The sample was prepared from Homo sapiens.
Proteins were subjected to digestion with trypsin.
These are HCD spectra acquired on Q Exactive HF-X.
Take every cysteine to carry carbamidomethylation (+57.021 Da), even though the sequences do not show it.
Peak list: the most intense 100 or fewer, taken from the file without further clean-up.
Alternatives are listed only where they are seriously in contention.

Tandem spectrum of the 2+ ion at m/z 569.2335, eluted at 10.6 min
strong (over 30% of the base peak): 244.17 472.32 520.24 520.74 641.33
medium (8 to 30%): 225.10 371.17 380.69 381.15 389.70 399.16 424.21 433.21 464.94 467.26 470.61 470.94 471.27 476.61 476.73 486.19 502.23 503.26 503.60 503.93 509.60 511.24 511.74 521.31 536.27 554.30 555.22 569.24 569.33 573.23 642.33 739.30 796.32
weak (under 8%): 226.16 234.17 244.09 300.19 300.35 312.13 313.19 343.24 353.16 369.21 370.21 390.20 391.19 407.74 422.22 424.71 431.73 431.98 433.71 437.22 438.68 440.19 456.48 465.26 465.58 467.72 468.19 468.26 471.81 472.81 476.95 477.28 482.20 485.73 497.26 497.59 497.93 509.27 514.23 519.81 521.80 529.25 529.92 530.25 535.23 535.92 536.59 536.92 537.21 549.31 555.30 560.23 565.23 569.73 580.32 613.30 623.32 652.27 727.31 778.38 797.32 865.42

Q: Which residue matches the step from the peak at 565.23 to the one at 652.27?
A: A difference of 87.04 is observed; it matches serine (S), residue mass 87.03.

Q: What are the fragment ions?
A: 225.10 internal-SH, 226.16 y2-18, 244.09 b3-18, 244.17 y2, 312.13 internal-SSH, 313.19 y3-98, 370.21 y4-98, 371.17 a4, 381.15 b4-18, 389.70 y8-98^2, 390.20 y8-98^2 M+1, 399.16 b4, 433.21 y9-98^2, 433.71 y9-98^2 M+1, 438.68 y8^2, 467.26 y5-98, 468.19 y4, 468.26 y5-98 M+1, 476.73 y10-98^2, 482.20 y9^2, 486.19 b5, 520.24 precursor-98^2, 554.30 y6-98, 555.22 b6-18, 555.30 y6-98 M+1, 560.23 precursor-18^2, 565.23 y5, 573.23 b6, 641.33 y7-98, 642.33 y7-98 M+1, 652.27 y6, 727.31 b8, 739.30 y7, 778.38 y8-98, 796.32 b9-98, 797.32 b9-98 M+1, 865.42 y9-98

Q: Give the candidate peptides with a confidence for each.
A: SSSHSSPGS[+79.9663]PK
Assignment confidence: 99%

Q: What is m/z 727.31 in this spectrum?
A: Ion b8 is the peak at m/z 727.31: the first 8 residues (SSSHSSPG), charge 1+.

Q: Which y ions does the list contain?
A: y2, y4, y5, y6, y7, y8 and y9.